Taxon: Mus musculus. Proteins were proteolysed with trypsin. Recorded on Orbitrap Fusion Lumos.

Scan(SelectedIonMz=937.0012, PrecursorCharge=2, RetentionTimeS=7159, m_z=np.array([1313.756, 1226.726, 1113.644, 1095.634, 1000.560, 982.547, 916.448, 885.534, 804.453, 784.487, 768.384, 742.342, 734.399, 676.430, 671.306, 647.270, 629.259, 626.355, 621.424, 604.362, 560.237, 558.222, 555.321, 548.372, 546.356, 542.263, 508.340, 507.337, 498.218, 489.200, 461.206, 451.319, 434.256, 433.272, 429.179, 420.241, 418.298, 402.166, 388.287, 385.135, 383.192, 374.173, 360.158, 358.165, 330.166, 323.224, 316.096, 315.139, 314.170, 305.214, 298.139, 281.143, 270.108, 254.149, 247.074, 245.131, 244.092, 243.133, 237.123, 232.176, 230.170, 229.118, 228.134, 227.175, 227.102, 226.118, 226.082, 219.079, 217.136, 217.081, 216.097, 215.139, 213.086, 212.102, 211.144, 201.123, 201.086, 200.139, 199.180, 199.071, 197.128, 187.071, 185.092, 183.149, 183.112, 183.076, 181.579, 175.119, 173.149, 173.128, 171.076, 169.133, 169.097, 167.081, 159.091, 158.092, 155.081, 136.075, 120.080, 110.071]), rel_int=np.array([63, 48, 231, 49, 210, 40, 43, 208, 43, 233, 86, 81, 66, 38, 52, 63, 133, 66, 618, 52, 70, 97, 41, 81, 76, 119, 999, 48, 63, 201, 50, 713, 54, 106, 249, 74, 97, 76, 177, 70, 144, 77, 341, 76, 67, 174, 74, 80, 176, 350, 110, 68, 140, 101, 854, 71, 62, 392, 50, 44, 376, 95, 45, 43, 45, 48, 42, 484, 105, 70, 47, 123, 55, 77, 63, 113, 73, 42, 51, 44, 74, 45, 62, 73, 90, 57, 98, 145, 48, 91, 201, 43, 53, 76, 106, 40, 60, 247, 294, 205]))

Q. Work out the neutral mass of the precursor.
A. 1871.988 Da, which is the difference m/z − 1.00728 multiplied by 2.

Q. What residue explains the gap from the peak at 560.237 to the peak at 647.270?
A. A residue mass of 87.032, that of serine (S), matches the observed gap of 87.033.

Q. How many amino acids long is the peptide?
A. Peptide length = 14 residues.

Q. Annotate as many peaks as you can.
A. 136.075 imm. Y; 173.128 internal-SI-CO; 183.076 internal-EA-H2O; 183.112 internal-SI-H2O; 199.071 internal-DT-H2O; 199.180 internal-IL-CO; 201.086 internal-EA; 201.123 internal-SI; 215.139 internal-LE-CO; 217.081 internal-DT; 217.136 internal-ML-CO; 219.079 a2; 227.175 internal-IL; 229.118 internal-LD; 243.133 internal-LE; 245.131 internal-ML; 247.074 b2; 305.214 whole tag; 314.170 internal-LEA; 330.166 internal-LDT; 360.158 b3; 374.173 internal-MLE; 451.319 y1; 461.206 a4; 489.200 b4; 508.340 y2; 560.237 b5; 621.424 y3; 629.259 b6-H2O; 647.270 b6; 742.342 b7-H2O; 784.487 y4; 885.534 y5; 982.547 y6-H2O; 1000.560 y6; 1095.634 y7-H2O; 1113.644 y7; 1226.726 y8; 1313.756 y9

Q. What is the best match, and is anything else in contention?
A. {"DMLEASILDTYLGK[TMTpro]": "99%"}

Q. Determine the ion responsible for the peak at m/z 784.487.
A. The identity of the m/z 784.487 peak is y4: the last 4 residues (YLGK), charge 1+.

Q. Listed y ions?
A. y1, y2, y3, y4, y5, y6, y7, y8 and y9.

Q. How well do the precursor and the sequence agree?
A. The deviation from the calculated m/z of 937.0010 is +0.2 ppm.